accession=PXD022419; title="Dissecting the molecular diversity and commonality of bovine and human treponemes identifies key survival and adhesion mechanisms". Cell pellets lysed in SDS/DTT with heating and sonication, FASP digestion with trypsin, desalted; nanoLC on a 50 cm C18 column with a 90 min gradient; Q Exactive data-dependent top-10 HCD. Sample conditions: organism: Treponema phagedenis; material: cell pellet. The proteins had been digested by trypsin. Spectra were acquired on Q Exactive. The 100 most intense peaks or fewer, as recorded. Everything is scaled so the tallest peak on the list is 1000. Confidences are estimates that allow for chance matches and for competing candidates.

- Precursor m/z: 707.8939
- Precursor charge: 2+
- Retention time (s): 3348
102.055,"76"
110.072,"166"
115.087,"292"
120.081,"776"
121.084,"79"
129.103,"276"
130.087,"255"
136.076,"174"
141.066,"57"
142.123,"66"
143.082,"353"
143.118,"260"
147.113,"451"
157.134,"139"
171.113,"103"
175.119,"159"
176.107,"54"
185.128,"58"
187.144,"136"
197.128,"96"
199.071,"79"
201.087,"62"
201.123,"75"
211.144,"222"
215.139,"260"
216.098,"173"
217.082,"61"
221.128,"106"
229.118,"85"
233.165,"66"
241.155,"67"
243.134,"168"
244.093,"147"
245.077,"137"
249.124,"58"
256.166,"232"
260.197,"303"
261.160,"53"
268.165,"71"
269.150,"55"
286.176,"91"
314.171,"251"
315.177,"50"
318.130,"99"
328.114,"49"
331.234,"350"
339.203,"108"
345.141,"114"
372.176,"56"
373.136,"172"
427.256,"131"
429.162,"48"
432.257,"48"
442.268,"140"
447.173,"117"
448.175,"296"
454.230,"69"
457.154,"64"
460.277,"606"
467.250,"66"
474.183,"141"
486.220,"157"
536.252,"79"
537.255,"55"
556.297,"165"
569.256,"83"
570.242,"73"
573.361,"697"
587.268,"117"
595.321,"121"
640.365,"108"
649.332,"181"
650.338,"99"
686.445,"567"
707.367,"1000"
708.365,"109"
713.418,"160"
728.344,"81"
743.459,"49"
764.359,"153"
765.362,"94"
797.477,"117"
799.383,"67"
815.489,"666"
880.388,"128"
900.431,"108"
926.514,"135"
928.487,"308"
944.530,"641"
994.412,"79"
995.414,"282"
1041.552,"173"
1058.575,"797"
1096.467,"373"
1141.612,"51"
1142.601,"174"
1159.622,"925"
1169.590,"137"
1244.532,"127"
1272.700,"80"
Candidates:
* AALTNEQ[Deamidated]IIEAIK | secure
Modifications: deamidation on Q7 | Molecular formula: C62H107N15O22 | Calculated mass: 1413.7715 Da | Cleavages seen: 11 of 12 | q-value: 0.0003 | Precursor neutral mass: 1413.773 Da | Residues whose order the peaks leave open: none
Annotated peaks: 102.06 (E immonium), 115.09 (a2), 129.10 (y1-H2O), 130.09 (y1-NH3), 143.08 (b2), 147.11 (y1), 157.13 (int. AL-CO), 185.13 (int. AL), 187.14 (int. LT-CO), 197.13 (int. LT-H2O), 201.09 (int. EA), 215.14 (int. LT), 216.10 (int. TN), 243.13 (int. Q[Deamidated]I), 244.09 (int. NE), 256.17 (b3), 260.20 (y2), 268.17 (int. ALT-H2O), 286.18 (int. ALT), 314.17 (int. IEA), 315.18 (int. IEA M+1), 331.23 (y3), 339.20 (b4-H2O), 345.14 (int. TNE), 372.18 (int. EQ[Deamidated]I), 373.14 (int. NEQ[Deamidated]), 427.26 (int. IIEA), 442.27 (y4-H2O), 454.23 (b5-NH3), 460.28 (y4), 474.18 (int. TNEQ[Deamidated]), 486.22 (int. NEQ[Deamidated]I), 573.36 (y5), 686.45 (y6), 797.48 (y7-H2O), 815.49 (y7), 926.51 (y8-H2O), 944.53 (y8), 1041.55 (y9-NH3), 1058.58 (y9), 1141.61 (y10-H2O), 1142.60 (y10-NH3), 1159.62 (y10), 1272.70 (y11)